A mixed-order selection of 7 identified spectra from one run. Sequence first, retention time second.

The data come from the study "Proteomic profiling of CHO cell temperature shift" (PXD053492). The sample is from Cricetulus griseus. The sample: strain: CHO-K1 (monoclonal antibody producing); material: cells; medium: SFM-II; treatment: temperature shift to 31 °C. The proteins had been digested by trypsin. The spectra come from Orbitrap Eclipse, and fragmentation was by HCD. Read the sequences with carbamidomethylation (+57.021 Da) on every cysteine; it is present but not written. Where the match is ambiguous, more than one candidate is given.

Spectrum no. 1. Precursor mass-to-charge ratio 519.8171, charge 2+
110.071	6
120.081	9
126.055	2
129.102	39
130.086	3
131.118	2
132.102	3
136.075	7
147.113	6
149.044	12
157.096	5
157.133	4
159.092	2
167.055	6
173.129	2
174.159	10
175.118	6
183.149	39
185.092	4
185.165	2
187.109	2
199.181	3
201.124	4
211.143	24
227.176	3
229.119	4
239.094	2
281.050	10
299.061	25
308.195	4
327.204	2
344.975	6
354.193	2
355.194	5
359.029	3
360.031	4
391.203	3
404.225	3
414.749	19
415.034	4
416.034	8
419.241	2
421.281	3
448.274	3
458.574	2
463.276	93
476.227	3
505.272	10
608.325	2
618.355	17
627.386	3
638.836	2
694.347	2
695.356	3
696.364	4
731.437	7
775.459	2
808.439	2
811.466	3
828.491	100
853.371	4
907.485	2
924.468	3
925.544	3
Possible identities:
  LPPILTSAAR, 99%
Marked peaks: y8 = 828.49 | y9^2 = 463.28 | a2 = 183.15 | b2 = 211.14 | y8^2 = 414.75 | y6 = 618.36 | y5 = 505.27 | y7 = 731.44 | y1 = 175.12 | b3 = 308.20 | internal IL-28 = 199.18 | y9 = 925.54 | b4 = 421.28 | y8-17 = 811.47 | y4 = 404.23 | internal IL = 227.18
Retention time: 70.8 min

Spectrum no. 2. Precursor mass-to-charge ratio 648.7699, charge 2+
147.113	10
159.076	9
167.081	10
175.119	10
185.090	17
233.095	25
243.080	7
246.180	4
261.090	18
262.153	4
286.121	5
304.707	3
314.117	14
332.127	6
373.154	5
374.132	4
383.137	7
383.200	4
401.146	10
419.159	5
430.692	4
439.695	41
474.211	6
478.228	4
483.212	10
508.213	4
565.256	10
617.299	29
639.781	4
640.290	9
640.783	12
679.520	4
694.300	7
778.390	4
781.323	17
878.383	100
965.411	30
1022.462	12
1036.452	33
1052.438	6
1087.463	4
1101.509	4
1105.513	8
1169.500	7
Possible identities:
  EMASPSESSESR, 99%
Marked peaks: y8 = 878.38 | y8^2 = 439.70 | y10 = 1036.45 | y9 = 965.41 | a2 = 233.10 | b2 = 261.09 | internal SP = 185.09 | b3-18 = 314.12 | b4-18 = 401.15 | y9^2 = 483.21 | internal SP-18 = 167.08 | y1 = 175.12 | y5 = 565.26 | internal AS = 159.08 | y6 = 694.30 | b2-18 = 243.08 | b3 = 332.13 | y9-18^2 = 474.21 | b4 = 419.16 | y8-18^2 = 430.69 | y2 = 262.15 | y4 = 478.23
Retention time: 24.7 min

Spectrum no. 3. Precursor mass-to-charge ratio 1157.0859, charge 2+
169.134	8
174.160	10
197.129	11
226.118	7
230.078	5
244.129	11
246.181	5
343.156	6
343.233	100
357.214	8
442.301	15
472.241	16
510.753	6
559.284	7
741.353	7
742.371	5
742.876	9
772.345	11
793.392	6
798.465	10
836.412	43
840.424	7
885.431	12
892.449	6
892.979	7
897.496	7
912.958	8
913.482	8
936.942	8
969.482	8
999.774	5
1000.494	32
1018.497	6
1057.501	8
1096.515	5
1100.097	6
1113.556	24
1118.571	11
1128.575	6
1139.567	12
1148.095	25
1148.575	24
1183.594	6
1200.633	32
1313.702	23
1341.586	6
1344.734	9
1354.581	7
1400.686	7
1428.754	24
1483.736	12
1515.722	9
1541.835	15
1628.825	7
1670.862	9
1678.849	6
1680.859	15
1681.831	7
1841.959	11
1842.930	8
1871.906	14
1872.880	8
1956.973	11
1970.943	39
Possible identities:
  DKLDGNELDLSLSDLNEVPVK, 99%
Marked peaks: y3 = 343.23 | b18 = 1970.94 | y11 = 1200.63 | p-18^2 = 1148.10 | p-17^2 = 1148.58 | b10 = 1113.56 | y13 = 1428.75 | b4 = 472.24 | y14 = 1541.84 | y4 = 442.30 | b17 = 1871.91 | b8 = 885.43 | b2 = 244.13 | y17 = 1841.96 | b7 = 772.35 | y18 = 1956.97 | internal VP = 197.13 | y7 = 798.47 | b14 = 1515.72 | y15 = 1670.86 | y17-17^2 = 912.96 | b3 = 357.21 | internal VP-28 = 169.13 | y8 = 913.48 | b2-18 = 226.12 | b15 = 1628.83 | b13 = 1400.69 | y16^2 = 892.98 | b10-17 = 1096.52 | y2 = 246.18
Retention time: 106.9 min

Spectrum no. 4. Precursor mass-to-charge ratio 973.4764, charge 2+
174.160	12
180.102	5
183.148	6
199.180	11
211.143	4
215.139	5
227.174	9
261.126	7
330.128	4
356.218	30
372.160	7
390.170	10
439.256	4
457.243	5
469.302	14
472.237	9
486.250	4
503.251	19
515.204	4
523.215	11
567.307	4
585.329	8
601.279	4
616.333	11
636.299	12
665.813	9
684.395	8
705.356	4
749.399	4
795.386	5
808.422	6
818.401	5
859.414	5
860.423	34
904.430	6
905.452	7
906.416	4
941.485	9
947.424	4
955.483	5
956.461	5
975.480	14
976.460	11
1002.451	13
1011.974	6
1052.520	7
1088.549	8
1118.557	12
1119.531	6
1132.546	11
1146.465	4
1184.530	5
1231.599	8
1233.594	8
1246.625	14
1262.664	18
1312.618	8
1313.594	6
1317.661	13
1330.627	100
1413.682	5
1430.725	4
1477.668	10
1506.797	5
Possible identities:
  IIELM[+15.9949]PDGSPQIICDTK, 99%
Marked peaks: y12 = 1330.63 | y7-17 = 860.42 | b3 = 356.22 | internal IELM[+15.9949] = 503.25 | b4 = 469.30 | y5 = 636.30 | y10 = 1118.56 | b5 = 616.33 | y4 = 523.22 | a2 = 199.18 | internal ELM[+15.9949] = 390.17 | y13 = 1477.67 | b2 = 227.17 | y12^2 = 665.81 | p-64^2 = 941.49 | y11 = 1233.59 | y12-18 = 1312.62 | internal ELM[+15.9949]-18 = 372.16 | internal LM[+15.9949] = 261.13 | y12-17 = 1313.59 | y6 = 749.40
Retention time: 99.5 min

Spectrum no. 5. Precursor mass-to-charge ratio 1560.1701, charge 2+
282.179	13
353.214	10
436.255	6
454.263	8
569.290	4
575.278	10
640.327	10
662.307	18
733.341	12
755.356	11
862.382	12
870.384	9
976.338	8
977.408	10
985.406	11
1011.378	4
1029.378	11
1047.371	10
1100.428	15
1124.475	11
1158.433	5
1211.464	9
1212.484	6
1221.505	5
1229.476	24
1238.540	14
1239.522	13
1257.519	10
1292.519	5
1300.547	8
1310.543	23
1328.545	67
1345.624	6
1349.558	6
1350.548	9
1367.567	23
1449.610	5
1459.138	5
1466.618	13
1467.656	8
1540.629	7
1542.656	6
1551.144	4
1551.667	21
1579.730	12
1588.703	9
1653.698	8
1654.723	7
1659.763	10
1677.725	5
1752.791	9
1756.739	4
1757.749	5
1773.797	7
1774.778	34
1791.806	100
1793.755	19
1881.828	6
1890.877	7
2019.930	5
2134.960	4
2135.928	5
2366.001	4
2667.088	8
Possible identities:
  APLATGEDDDDEVPDLVENFDEASKNEAN, 99%
Marked peaks: y16 = 1791.81 | b13 = 1328.55 | y16-17 = 1774.78 | b12 = 1229.48 | b13-18 = 1310.54 | y12 = 1367.57 | p-17^2 = 1551.67 | y6 = 662.31 | b11 = 1100.43 | y11 = 1238.54 | y13 = 1466.62 | b3 = 282.18 | y8 = 862.38 | y14 = 1579.73 | y7 = 733.34 | b10 = 985.41 | b8 = 755.36 | y10 = 1124.48 | b4 = 353.21 | y5 = 575.28 | b7 = 640.33 | y9 = 977.41 | y12-17 = 1350.55 | b12-18 = 1211.46 | b17 = 1752.79 | b9 = 870.38 | b5 = 454.26 | a13 = 1300.55 | b16 = 1653.70 | y16-18 = 1773.80 | y17 = 1890.88 | b15 = 1540.63 | y12-18 = 1349.56 | b5-18 = 436.26 | b18 = 1881.83 | y11-17 = 1221.51 | y13-17 = 1449.61 | y18 = 2019.93 | y15-17 = 1677.73 | p-18^2 = 1551.14 | internal PLATGE = 569.29 | y19 = 2134.96
Retention time: 111.3 min

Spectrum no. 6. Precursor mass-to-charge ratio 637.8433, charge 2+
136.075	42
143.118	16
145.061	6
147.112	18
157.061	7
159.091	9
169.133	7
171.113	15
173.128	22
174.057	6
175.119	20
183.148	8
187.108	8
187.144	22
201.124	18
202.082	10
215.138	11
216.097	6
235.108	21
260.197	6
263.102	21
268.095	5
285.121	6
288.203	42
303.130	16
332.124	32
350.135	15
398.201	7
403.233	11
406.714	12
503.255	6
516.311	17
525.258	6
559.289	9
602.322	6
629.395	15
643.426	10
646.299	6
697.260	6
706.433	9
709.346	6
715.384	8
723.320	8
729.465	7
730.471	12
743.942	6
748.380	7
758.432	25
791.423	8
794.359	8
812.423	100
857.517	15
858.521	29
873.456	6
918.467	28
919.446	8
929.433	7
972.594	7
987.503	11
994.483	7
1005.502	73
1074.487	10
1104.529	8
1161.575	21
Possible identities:
  LGVSCEIIDLR, 99%
Marked peaks: y8 = 1005.50 | y2 = 288.20 | y7 = 918.47 | y6 = 758.43 | y10 = 1161.58 | y1 = 175.12 | y4 = 516.31 | a2 = 143.12 | y5 = 629.40 | b2 = 171.11 | y8-18 = 987.50 | y3 = 403.23 | b6 = 646.30 | y8^2 = 503.26
Retention time: 88.5 min

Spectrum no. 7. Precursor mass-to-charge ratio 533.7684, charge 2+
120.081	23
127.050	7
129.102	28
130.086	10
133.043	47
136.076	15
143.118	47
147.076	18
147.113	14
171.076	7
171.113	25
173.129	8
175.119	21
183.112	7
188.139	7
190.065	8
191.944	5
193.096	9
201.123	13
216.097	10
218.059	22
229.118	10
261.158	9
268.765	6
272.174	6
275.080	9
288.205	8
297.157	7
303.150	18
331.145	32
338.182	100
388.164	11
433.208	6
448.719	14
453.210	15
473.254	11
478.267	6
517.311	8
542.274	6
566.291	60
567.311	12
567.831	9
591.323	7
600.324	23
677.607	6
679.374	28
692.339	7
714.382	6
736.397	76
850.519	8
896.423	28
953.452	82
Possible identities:
  LGCGILDYR, 99%
Marked peaks: y2 = 338.18 | y8 = 953.45 | y6 = 736.40 | y4 = 566.29 | imm. C(cam) = 133.04 | a2 = 143.12 | b3 = 331.15 | y5 = 679.37 | y7 = 896.42 | b2 = 171.11 | internal GC = 218.06 | y1 = 175.12 | a3 = 303.15 | imm. Y = 136.08 | y3 = 453.21 | y7^2 = 448.72 | internal LD-28 = 201.12 | b4 = 388.16 | internal LD = 229.12 | internal GCG = 275.08 | internal GC-28 = 190.07
Retention time: 72.7 min